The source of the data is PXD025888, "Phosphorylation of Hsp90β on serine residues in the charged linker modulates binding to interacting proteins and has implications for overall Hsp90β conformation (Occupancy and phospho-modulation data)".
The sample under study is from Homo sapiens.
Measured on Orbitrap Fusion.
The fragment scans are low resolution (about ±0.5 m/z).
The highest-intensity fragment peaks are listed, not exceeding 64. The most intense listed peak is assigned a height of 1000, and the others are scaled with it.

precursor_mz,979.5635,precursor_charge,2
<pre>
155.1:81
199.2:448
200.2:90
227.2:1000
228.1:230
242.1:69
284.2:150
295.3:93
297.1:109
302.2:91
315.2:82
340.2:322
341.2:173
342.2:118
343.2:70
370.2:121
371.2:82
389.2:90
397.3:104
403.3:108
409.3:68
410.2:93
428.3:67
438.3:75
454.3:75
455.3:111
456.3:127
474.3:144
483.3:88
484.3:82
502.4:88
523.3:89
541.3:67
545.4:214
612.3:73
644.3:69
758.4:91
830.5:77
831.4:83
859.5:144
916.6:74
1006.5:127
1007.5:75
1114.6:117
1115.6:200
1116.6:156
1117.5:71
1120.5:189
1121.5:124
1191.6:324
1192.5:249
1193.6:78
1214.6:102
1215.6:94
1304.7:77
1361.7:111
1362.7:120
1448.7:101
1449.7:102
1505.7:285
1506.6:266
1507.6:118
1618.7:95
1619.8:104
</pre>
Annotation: [(155.1, "y1+"), (199.2, "a2+"), (227.2, "b2+"), (284.2, "y2-H2O+"), (302.2, "y2+"), (340.2, "b3+"), (403.3, "y3+"), (456.3, "y4-H2O+"), (474.3, "y4+"), (545.4, "y5+"), (644.3, "y6+"), (758.4, "y7+"), (859.5, "y8+"), (1006.5, "y9+"), (1007.5, "y9+ iso1"), (1120.5, "y10+"), (1121.5, "y10+ iso1"), (1191.6, "y11+"), (1192.5, "y11+ iso1"), (1304.7, "y12+"), (1448.7, "y14+"), (1449.7, "y14+ iso1"), (1505.7, "y15+"), (1506.6, "y15+ iso1")]
Peptide: ILIIGGSIANFTNVAATFK[+8.0142], probability 0.99
Modifications: a heavy SILAC label on K19 | Chemical formula: C85[13C]6H148N20[15N]2O25 | Calculated monoisotopic mass: 1957.1128 Da | Precursor error: -0.2 ppm | Intensity explained: 55% | Backbone bonds with an ion: 16 of 18 | Protein match: ATP-citrate synthase (ACLY, P53396) | Location: 337-355 | Taxon: Homo sapiens | Observed mass: 1957.112 Da | Order taken from the database: G6-S7